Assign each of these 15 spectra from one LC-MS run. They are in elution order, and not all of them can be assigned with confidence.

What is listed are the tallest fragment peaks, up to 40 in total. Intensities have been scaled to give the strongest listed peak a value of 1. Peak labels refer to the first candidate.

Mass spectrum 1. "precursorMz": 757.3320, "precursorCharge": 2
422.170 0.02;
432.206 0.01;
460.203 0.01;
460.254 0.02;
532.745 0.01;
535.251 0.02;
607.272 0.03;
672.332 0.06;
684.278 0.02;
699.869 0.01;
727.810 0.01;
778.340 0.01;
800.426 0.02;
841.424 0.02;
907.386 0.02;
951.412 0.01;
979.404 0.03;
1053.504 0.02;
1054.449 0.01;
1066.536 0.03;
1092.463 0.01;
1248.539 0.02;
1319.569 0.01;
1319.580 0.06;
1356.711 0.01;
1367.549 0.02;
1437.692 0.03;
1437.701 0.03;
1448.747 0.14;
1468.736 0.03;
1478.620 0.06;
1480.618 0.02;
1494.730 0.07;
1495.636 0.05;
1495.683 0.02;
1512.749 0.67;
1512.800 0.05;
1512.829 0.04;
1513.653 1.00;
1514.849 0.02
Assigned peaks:
y3 +C(cam)DK 422.17
y4 +L 535.25
y6 +NE 778.34
y7 +E 907.39
y8 +F 1054.45
y10 +GH 1248.54
y11 +A 1319.57
b5 460.20
b6 +F 607.27
b9 +ENE 979.40
b12 +LC(cam)D 1367.55
b12^2 684.28
a9 951.41
parent 1513.65
Likeliest peptide: GHAGHFENELC(cam)DK (0.90)
Error: +5.2 ppm
Intensity explained: 45%
Taxon: Chryseobacterium nematophagum
Order not fixed by the main ion series: G1-H2, G4-H5, N8-E9, C11-D12

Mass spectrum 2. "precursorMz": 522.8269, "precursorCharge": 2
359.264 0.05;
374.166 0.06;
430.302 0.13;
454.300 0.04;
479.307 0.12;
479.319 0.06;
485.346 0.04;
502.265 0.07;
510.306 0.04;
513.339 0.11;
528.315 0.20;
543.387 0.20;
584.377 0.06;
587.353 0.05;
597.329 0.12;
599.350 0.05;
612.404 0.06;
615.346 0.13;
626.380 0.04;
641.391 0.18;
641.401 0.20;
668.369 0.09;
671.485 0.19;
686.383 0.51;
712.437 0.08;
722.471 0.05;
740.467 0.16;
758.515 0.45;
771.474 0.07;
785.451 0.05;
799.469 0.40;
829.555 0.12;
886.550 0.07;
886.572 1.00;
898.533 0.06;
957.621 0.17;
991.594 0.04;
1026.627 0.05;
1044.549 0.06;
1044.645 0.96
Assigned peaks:
y3 +IVK 359.26
y4 +A 430.30
y5 +L 543.39
y6 +K 671.49
y7 +S 758.52
y8 +A 829.56
y9 +G 886.57
y10 +A 957.62
y10^2 479.31
b5 374.17
b6 +K 502.27
b7 +L 615.35
b8 +A 686.38
b9 +I 799.47
b10 +V 898.53
b7-18 597.33
b8-18 668.37
a7 587.35
a9 771.47
parent 1044.65
Likeliest peptide: SAGASKLAIVK (0.99)
Error: +5.1 ppm
Intensity explained: 75%
Taxon: Chryseobacterium nematophagum
Order not fixed by the main ion series: none

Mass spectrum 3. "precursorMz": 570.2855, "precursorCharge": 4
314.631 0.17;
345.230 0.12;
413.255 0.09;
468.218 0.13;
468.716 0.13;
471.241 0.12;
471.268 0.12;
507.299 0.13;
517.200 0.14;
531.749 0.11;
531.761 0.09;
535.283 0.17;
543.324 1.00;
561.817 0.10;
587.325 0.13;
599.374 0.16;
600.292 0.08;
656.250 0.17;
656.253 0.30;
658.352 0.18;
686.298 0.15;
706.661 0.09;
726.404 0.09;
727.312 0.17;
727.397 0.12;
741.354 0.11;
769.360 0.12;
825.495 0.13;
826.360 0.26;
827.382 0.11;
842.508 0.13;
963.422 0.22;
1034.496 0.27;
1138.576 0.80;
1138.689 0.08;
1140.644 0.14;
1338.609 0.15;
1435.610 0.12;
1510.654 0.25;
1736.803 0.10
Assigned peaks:
y3 +GLR 345.23
y5 +PT 543.32
y8 +GPK 825.50
y8^2 413.26
y10^2 +ED 535.28
y12^2 +VF 658.35
b5 656.25
b7 +LG 826.36
b8 +H 963.42
b9^2 +V 531.75
b11 +FE 1338.61
b12^2 +D 727.31
b13 +G 1510.65
b12-18 1435.61
Likeliest peptide: RC(cam)DSHLGHVFEDGPKPTGLR (0.99)
Error: +2.5 ppm
Intensity explained: 45%
Taxon: Chryseobacterium nematophagum
Order not fixed by the main ion series: R1-H5, L6-G7, P14-K15, P16-T17, G18-R20

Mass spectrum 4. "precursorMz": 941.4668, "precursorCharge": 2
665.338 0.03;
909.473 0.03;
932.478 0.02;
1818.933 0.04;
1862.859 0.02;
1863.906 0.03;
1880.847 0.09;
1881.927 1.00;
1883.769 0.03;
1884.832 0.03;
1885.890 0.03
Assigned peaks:
b7 665.34
parent-64^2 909.47
parent-18^2 932.48
parent 1881.93
Likeliest peptide: HAGTVQAPTAEM(ox)ALQNAR (0.60)

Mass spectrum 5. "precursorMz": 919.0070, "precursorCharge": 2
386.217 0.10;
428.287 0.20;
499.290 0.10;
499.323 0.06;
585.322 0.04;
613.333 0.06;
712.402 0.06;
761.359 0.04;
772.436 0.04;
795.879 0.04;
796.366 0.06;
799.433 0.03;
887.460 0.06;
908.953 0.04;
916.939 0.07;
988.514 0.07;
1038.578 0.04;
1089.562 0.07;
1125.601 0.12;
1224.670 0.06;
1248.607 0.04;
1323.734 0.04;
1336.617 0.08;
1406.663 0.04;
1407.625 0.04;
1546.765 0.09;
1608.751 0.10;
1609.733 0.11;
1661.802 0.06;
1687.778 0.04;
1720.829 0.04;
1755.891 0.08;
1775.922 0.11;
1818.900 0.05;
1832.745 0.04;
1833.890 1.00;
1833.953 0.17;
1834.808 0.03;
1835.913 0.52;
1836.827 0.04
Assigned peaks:
y3 +PNR 386.22
y9 1038.58
y10 +S 1125.60
y11 +V 1224.67
y12 +V 1323.73
b7 613.33
b8 +V 712.40
b9 +S 799.43
Likeliest peptide: GSQLGAVVSPQSQVIPNR (0.90)
Error: +7.7 ppm
Intensity explained: 12%
Taxon: Chryseobacterium nematophagum
Order not fixed by the main ion series: G1-A6, P10-I15, P16-R18
Probably co-isolated: ILSNASC(cam)TTNC(cam)LAPLAK/2 at m/z 917.45, with y4 428.29, b5 499.29, y5 499.32, y7 772.44, y11 1248.61, y16 1720.83

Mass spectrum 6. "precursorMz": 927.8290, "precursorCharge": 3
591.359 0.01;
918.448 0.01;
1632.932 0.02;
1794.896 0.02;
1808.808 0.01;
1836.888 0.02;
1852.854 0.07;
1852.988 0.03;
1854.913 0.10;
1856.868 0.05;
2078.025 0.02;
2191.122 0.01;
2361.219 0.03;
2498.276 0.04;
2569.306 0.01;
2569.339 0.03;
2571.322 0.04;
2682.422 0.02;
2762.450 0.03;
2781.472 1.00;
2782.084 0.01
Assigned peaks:
y17 2078.03
y18 +L 2191.12
y20 +GI 2361.22
y21 +H 2498.28
y22 +A 2569.31
y23 +L 2682.42
b6 591.36
b15 1632.93
parent 2781.47
Likeliest peptide: VLAHGILHLSGYKDKTEEEELIMR (0.90)
Error: +4.3 ppm
Intensity explained: 74%
Taxon: Chryseobacterium nematophagum
Order not fixed by the main ion series: G5-I6, H8-K15, T16-R24

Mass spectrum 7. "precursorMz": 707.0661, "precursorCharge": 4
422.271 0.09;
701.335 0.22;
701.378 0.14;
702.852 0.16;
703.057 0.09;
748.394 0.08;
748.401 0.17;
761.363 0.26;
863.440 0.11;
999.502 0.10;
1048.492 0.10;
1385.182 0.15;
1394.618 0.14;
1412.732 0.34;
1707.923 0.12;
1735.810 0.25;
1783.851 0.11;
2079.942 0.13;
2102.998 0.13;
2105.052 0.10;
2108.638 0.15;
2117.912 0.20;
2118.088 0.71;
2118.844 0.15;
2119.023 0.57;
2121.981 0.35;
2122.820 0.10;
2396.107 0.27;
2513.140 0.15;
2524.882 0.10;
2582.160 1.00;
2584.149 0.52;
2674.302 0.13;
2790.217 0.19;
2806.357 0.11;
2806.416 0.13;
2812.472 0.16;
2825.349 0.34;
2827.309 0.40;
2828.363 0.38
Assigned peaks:
y3 +FKK 422.27
y6 +PND 748.40
y8 +HN 999.50
y12^2 761.36
y14 +DV 1735.81
y17^2 +QMT 1048.49
y19 +YH 2396.11
y21 +AD 2582.16
Likeliest peptide: DQADYHQMTDVDMYIHNPNDFKK (0.90)
Error: +4.7 ppm
Intensity explained: 25%
Order not fixed by the main ion series: D1-Q2, A3-D4, Y5-H6, Q7-T9, D10-V11, D12-I15, H16-N17, P18-D20, F21-K23

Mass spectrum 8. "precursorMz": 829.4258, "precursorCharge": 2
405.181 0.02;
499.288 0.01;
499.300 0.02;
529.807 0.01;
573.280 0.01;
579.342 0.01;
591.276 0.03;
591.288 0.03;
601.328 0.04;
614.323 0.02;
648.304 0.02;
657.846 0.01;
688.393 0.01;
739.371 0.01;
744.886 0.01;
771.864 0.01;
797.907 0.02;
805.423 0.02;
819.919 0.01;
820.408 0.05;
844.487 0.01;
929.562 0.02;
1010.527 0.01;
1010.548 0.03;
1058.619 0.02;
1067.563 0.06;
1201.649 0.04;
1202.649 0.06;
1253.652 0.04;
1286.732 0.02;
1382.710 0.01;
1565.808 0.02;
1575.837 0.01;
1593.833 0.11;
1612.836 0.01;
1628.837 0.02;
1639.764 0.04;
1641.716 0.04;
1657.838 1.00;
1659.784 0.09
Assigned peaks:
y4 499.30
y5 +D 614.32
y8 +PWL 1010.55
y9 +G 1067.56
y11 +SV 1253.65
y12 +E 1382.71
b3 +M(ox)KE 405.18
b5 +SV 591.28
b6 +G 648.30
b5-18 573.28
parent-18^2 820.41
parent 1657.84
Likeliest peptide: M(ox)KESVGPWLDNPIR (0.90)
Error: +4.6 ppm
Intensity explained: 64%
Taxon: Chryseobacterium nematophagum
Order not fixed by the main ion series: M1-K2, S4-V5, P7-L9, N11-R14

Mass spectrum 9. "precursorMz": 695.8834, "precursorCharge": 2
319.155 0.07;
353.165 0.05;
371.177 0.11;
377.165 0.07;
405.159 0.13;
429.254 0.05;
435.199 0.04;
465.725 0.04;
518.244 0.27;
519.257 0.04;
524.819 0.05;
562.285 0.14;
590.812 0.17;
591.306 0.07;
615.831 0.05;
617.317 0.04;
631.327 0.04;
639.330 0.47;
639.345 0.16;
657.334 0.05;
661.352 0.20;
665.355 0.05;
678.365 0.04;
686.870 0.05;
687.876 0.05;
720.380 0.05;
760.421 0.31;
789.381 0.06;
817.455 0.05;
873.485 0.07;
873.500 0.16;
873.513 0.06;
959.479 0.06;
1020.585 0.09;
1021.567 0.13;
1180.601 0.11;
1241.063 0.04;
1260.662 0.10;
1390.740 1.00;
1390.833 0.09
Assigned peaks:
y3 +DGK 319.16
y5 +DK 562.29
y6 +V 661.35
y7 +V 760.42
y8 +I 873.50
y9 +F 1020.59
y10 +C(cam) 1180.60
y10^2 590.81
y11^2 +P 639.33
b3 +LPC(cam) 371.18
b4 +F 518.24
b5 +I 631.33
y4-18 429.25
b3-18 353.17
parent-18^2 686.87
parent 1390.74
internal PC(cam)F 405.16
Likeliest peptide: LPC(cam)FIVVDKDGK (0.90)
Error: +14.1 ppm
Intensity explained: 70%
Order not fixed by the main ion series: D8-K9, D10-K12

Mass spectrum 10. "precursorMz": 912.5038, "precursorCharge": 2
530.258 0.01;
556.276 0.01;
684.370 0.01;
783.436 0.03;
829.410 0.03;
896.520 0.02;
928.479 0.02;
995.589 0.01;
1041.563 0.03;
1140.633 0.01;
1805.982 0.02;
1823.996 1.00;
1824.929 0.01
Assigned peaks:
y4 530.26
y7 +GEI 829.41
y8 +V 928.48
y9 +I 1041.56
y10 +V 1140.63
b6 556.28
b7 +K 684.37
b8 +V 783.44
b9 +I 896.52
b10 +V 995.59
parent 1824.00
Likeliest peptide: VGVNADKVIVGEIGYYK (0.90)
Error: +5.6 ppm
Intensity explained: 97%
Order not fixed by the main ion series: V1-D6, G11-I13, G14-K17

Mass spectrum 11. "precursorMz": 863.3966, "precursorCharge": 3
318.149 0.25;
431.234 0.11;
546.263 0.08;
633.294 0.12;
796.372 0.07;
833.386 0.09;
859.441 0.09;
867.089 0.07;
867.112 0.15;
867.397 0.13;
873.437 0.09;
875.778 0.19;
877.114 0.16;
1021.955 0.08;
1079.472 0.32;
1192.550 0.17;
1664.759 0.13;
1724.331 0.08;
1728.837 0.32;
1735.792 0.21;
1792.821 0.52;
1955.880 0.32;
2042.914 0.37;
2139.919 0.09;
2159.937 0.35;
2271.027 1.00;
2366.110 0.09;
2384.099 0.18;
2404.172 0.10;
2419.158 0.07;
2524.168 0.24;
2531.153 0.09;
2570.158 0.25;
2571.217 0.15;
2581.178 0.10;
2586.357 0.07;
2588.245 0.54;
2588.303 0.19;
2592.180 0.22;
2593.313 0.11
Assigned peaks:
y14 1664.76
y15 +A 1735.79
y16 +G 1792.82
y17 +Y 1955.88
y18 +S 2042.91
y18^2 1021.96
y19^2 +D 1079.47
y20 +I 2271.03
y21 +I 2384.10
y21^2 1192.55
y22 +M(ox) 2531.15
b3 +GM(ox)I 318.15
b4 +I 431.23
b5 +D 546.26
b6 +S 633.29
y19-18 2139.92
y21-18 2366.11
Likeliest peptide: GM(ox)IIDSYGADSNYSGEKFDSFLR (0.90)
Error: +5.5 ppm
Intensity explained: 52%
Order not fixed by the main ion series: D10-R23

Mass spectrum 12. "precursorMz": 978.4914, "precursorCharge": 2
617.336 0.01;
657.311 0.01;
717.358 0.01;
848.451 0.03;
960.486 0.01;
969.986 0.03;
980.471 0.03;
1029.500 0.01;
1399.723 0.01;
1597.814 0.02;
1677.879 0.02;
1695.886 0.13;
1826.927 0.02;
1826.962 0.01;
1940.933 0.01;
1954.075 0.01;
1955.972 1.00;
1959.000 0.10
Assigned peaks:
y14 1695.89
y14^2 848.45
y15 +M 1826.93
b9 1029.50
y14-18 1677.88
parent-17^2 969.99
parent 1955.97
Likeliest peptide: EMPTVDKDLYFVIEEK (0.60)

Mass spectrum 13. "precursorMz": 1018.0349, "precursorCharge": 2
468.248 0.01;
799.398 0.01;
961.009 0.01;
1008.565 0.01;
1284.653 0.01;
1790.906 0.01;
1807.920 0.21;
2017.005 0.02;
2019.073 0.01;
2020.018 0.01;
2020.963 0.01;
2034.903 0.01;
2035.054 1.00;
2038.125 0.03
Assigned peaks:
y15^2 799.40
y17 +PI 1807.92
y18^2 +I 961.01
b12 1284.65
y17-17 1790.91
parent 2035.05
Likeliest peptide: NIPIQEAFDKGATGLFGEK (0.60)

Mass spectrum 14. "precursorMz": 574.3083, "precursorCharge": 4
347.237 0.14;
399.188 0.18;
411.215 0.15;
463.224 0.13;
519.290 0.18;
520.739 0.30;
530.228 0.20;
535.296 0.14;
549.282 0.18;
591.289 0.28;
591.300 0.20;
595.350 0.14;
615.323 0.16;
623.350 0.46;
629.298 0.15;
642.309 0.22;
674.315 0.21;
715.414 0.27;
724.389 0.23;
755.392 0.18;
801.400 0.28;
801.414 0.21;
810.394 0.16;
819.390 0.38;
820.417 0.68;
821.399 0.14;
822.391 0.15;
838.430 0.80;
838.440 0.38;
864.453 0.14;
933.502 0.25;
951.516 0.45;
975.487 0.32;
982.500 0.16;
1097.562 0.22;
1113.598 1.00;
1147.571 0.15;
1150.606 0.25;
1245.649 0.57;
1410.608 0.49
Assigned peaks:
y6 724.39
y7 +N 838.43
y8 +L 951.52
b6 715.41
b10 1113.60
y7-18 820.42
y7-17 821.40
y8-18 933.50
internal PTEA 399.19
internal PTEAM 530.23
internal PTEAMV 629.30
Likeliest peptide: KDKVIMPTEAMVLNTFESIK (0.90)
Error: -0.9 ppm
Intensity explained: 39%
Taxon: Chryseobacterium nematophagum
Order not fixed by the main ion series: K1-M6, P7-A10, M11-V12, T15-K20

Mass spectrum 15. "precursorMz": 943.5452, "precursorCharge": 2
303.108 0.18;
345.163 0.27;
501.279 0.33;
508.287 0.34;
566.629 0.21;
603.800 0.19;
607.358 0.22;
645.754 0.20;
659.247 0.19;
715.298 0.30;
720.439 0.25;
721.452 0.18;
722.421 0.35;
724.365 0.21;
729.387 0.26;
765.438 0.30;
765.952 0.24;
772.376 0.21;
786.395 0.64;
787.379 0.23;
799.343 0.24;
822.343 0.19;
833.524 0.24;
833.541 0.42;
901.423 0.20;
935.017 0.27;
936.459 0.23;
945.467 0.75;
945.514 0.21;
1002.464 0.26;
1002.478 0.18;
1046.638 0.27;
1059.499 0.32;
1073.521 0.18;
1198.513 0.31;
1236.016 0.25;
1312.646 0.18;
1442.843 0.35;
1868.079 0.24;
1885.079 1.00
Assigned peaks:
y4 508.29
y5 +V 607.36
y6 +L 720.44
y7 +L 833.52
y9 +NV 1046.64
y13 1442.84
y14^2 +S 765.44
parent-17^2 935.02
Likeliest peptide: ISGVSPADINVLLVYLGR (0.90)
Error: +4.5 ppm
Intensity explained: 19%
Taxon: Chryseobacterium nematophagum
Order not fixed by the main ion series: I1-V4, P6-I9, N10-V11, Y15-R18

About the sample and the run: Sample organism: Chryseobacterium nematophagum. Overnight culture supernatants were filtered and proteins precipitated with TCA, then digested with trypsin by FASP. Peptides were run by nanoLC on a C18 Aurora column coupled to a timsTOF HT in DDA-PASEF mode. Recorded for this sample: material: culture supernatant (secreted proteins); time: overnight culture; extract: TCA precipitation. Proteins were cut into peptides with trypsin. MS used: timsTOF HT.